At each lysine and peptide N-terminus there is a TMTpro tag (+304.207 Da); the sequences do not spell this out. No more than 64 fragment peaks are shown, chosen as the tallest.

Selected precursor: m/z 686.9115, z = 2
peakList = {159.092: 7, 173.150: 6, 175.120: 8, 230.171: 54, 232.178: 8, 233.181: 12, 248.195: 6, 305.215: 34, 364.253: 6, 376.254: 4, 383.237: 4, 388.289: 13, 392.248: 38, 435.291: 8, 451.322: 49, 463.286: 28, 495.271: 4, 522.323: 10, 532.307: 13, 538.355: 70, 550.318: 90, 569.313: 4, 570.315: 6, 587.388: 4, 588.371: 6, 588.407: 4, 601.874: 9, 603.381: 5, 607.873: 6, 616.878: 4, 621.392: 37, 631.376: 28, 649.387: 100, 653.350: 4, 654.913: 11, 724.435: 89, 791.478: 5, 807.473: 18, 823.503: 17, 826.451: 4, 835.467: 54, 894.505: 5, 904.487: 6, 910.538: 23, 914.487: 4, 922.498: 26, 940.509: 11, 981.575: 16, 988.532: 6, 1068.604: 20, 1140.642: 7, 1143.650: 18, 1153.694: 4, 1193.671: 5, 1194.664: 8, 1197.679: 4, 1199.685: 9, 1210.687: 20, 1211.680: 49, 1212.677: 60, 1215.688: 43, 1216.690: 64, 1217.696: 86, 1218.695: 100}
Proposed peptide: SASVWSK (0.99)
Modifications: only the fixed ones
Calculated monoisotopic mass: 1371.8007 Da
Precursor error: +5.6 ppm
Matched intensity: 52%
Backbone bonds with an ion: 6 of 6
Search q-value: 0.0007
Source protein: Trinucleotide repeat-containing gene 6B protein (Tnrc6b, Q8BKI2)
Position in protein: 967-973
Observed mass: 1371.808 Da
Order not shown by the fragments: none
Labelled peaks:
451.32: y1
538.36: y2
724.44: y3
823.50: y4
910.54: y5
981.58: y6
392.25: b1
463.29: b2
550.32: b3
649.39: b4
835.47: b5
922.50: b6
532.31: b3-H2O
631.38: b4-H2O
904.49: b6-H2O
364.25: a1
435.29: a2
522.32: a3
621.39: a4
807.47: a5
894.51: a6
159.09: immonium W
305.22: intact tag

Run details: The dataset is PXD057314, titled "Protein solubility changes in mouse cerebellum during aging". Sample from Mus musculus. Sample conditions: run type: fraction series; material: cerebellum; fraction: 20. Digestion was done with trypsin. Fragmentation by HCD; spectra measured on Orbitrap Exploris 480.